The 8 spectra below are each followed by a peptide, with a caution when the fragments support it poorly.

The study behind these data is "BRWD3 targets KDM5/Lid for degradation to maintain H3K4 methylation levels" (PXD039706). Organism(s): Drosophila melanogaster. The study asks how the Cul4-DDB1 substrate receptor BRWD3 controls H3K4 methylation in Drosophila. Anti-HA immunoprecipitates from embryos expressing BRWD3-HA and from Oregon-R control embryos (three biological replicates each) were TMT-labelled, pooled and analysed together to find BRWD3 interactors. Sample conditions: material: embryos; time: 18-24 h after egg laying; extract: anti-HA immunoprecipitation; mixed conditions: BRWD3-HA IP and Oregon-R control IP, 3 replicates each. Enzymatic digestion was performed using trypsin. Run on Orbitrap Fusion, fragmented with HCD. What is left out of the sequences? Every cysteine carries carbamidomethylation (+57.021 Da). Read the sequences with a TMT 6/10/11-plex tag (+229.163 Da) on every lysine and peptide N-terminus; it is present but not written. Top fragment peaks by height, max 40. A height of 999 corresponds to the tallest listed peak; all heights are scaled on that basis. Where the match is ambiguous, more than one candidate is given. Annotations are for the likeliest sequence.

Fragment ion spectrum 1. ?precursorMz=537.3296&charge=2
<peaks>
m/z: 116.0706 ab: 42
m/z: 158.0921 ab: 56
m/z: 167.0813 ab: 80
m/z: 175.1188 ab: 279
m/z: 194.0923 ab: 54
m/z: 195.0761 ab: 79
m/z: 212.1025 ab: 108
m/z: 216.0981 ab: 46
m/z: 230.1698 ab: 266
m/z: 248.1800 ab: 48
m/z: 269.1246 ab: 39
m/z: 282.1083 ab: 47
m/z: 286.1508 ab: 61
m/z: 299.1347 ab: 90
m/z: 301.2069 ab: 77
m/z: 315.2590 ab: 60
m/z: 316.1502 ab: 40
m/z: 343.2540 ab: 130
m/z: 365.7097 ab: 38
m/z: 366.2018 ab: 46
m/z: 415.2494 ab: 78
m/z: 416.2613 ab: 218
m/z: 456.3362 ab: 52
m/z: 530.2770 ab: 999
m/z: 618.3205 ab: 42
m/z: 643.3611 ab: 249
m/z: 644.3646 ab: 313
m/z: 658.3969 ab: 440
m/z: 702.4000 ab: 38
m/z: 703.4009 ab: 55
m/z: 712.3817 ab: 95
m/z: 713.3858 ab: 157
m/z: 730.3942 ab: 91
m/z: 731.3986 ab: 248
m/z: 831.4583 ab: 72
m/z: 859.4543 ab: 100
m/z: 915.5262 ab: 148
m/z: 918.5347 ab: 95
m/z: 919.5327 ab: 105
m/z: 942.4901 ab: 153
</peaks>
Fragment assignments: no assignments
Likeliest peptide: no reliable match

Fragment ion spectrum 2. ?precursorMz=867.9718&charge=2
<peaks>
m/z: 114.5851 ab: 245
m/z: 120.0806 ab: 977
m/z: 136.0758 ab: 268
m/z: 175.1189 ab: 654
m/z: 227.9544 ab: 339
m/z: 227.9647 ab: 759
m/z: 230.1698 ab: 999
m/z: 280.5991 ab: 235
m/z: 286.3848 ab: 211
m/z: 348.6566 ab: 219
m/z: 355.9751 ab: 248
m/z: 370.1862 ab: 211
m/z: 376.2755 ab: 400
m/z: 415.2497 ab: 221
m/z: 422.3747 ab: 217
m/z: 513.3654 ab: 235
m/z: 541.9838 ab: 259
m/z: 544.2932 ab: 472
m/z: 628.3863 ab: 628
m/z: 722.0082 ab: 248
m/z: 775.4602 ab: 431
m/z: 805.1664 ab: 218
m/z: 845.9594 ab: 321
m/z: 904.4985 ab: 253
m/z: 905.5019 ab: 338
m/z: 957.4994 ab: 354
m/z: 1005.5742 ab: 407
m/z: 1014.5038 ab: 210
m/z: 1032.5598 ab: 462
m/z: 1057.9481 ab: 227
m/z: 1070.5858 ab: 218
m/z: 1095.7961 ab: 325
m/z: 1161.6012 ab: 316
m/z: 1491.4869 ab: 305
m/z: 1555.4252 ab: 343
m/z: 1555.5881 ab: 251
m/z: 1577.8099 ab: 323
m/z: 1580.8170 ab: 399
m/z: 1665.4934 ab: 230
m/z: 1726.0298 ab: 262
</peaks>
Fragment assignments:
- y_1, 175.12
- y_9, 1005.57
- b_2, 415.25
- b_3, 544.29
- b_7, 957.50
- b_8, 1070.59
- imm(F), 120.08
- intact tag, 230.17
Likeliest peptide: ANEWGLGLTLFER
Conf.: probable
Could also be: none
Calculated monoisotopic mass: 1733.9304 Da | Error: -0.8 ppm | Cleavages seen: 6 of 12 | Order not fixed by the main ion series: A1-N2, G5-G7, T9-E12

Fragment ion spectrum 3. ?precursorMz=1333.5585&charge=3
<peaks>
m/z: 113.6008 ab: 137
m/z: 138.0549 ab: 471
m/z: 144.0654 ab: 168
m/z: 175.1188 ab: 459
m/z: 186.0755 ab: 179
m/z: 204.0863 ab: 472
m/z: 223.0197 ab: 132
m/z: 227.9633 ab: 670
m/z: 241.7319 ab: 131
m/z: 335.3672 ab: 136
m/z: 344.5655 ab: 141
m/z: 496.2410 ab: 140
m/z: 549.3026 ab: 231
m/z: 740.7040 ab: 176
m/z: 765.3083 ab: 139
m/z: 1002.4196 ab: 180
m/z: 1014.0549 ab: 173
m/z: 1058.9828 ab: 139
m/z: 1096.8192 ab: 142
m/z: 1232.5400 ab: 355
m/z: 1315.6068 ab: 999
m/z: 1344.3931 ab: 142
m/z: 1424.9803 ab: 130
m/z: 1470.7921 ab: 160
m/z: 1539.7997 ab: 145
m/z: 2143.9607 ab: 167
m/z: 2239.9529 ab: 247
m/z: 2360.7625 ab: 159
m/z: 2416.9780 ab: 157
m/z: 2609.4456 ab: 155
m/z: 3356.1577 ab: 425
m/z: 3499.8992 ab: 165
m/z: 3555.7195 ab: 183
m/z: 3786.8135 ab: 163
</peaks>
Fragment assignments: no assignments
Likeliest peptide: unknown

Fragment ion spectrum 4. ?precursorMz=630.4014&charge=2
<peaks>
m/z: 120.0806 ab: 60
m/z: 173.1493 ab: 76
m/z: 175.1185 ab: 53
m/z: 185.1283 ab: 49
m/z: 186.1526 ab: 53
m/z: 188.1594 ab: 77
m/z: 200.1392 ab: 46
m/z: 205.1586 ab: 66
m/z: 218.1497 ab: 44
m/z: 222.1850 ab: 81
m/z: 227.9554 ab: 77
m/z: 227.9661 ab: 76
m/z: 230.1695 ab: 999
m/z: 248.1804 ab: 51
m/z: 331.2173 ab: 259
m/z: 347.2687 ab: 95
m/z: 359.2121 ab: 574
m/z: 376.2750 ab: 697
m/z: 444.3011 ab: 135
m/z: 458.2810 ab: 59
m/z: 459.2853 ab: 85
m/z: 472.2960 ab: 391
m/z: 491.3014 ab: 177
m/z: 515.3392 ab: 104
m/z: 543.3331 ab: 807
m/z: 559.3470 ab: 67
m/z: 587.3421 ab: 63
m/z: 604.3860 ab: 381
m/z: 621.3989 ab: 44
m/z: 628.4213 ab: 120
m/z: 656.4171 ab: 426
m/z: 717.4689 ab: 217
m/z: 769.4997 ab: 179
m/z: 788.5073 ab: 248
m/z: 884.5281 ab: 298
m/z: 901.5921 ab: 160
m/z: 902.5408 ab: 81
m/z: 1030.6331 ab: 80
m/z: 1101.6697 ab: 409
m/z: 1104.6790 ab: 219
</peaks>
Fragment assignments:
- y_1, 376.28
- y_2, 491.30
- y_3, 604.39
- y_4, 717.47
- y_5, 788.51
- y_6, 901.59
- b_1, 359.21
- b_2, 472.30
- b_3, 543.33
- b_4, 656.42
- b_5, 769.50
- b_6, 884.53
- a_1, 331.22
- a_2, 444.30
- a_3, 515.34
- a_4, 628.42
- prec-H2O++, 621.40
- int. LA, 185.13
- intact tag, 230.17
Likeliest peptide: ELAILDK
Conf.: probable
Could also be: none
Calculated monoisotopic mass: 1258.7902 Da | Error: -1.6 ppm | Cleavages seen: 6 of 6 | From protein: Rootletin, isoform D (Root, Q9VCD1) | Order not fixed by the main ion series: none

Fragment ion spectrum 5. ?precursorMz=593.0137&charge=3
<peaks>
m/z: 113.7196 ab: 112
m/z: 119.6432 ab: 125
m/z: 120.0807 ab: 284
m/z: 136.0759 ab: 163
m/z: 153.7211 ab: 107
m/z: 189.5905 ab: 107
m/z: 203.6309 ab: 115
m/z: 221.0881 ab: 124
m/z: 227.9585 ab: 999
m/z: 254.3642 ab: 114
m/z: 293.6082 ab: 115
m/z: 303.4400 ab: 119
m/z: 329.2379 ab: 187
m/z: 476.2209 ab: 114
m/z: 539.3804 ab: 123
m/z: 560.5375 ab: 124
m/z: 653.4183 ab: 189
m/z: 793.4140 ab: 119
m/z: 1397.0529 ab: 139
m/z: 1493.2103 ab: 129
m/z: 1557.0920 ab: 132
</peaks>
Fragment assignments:
- y_6, 793.41
- b_1, 329.24
- b_3, 539.38
- b_4, 653.42
- imm(F), 120.08
- imm(Y), 136.08
Likeliest peptide: VPLNAFIYLDINR
Conf.: favoured
Could also be: none

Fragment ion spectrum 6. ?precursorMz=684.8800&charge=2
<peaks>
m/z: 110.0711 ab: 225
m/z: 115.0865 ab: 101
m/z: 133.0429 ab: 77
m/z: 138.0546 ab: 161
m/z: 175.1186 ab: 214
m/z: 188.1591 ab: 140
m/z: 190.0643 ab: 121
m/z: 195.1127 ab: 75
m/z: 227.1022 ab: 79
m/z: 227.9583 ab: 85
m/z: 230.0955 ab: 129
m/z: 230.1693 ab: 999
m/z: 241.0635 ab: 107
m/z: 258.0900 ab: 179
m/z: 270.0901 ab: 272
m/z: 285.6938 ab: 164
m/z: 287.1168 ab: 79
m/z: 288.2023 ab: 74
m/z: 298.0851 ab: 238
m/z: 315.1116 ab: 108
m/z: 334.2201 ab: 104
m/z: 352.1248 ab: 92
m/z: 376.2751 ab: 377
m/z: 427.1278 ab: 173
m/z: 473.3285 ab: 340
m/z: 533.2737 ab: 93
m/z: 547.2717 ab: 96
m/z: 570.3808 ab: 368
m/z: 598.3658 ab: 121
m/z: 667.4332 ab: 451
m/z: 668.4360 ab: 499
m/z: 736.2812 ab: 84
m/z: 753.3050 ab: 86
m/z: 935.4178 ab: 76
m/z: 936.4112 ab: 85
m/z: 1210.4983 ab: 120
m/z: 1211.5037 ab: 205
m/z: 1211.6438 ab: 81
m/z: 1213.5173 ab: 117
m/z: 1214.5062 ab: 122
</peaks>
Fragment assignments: no assignments
Likeliest peptide: no reliable match

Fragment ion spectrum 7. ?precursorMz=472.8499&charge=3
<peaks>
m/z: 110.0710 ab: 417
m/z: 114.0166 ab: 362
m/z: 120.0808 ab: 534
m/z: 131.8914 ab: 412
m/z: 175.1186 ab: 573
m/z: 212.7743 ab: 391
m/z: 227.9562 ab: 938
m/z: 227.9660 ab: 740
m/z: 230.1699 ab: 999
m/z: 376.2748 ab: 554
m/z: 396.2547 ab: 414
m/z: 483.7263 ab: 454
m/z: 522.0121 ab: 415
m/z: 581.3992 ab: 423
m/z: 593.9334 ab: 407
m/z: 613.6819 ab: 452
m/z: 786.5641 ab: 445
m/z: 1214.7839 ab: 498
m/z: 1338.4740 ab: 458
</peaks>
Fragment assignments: no assignments
Likeliest peptide: not identified

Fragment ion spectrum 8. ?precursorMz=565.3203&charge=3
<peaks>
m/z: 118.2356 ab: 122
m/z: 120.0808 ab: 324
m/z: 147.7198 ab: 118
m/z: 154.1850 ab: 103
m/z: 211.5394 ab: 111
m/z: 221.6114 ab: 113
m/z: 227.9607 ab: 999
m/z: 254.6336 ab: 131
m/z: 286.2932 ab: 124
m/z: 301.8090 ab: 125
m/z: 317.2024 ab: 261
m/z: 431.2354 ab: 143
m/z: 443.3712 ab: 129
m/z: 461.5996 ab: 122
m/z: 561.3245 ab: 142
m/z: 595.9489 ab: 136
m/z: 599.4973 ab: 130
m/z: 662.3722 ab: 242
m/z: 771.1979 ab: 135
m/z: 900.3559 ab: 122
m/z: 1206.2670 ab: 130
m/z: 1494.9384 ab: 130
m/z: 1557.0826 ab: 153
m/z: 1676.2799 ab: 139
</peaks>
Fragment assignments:
- y_3, 431.24
- b_1, 317.20
- b_3, 561.32
- b_4, 662.37
- imm(F), 120.08
Likeliest peptide: SPFTLLDFLQQR
Conf.: favoured
Could also be: none